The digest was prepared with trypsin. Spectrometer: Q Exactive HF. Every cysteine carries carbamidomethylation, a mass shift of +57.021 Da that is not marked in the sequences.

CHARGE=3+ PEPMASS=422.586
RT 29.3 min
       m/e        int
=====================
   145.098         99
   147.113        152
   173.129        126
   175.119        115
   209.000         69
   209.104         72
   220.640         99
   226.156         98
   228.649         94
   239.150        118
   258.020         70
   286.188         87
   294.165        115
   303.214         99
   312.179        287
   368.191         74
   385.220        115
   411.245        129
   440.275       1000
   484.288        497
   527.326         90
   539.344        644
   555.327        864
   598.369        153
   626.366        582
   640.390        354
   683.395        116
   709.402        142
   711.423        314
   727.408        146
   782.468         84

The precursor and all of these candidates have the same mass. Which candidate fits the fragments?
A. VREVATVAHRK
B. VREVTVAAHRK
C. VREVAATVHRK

C = VREVAATVHRK. Matches among the b and y ions: 9 for A, 7 for B and 13 for C.

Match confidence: 99%
Assigned peaks: 147.113 y1, 220.640 y3^2, 239.150 b2-NH3, 286.188 y2-NH3, 294.165 HR internal, 303.214 y2, 368.191 b3-NH3, 385.220 b3, 440.275 y3, 484.288 b4, 539.344 y4, 555.327 b5, 598.369 a6, 626.366 b6, 640.390 y5, 709.402 b7-H2O, 711.423 y6, 727.408 b7, 782.468 y7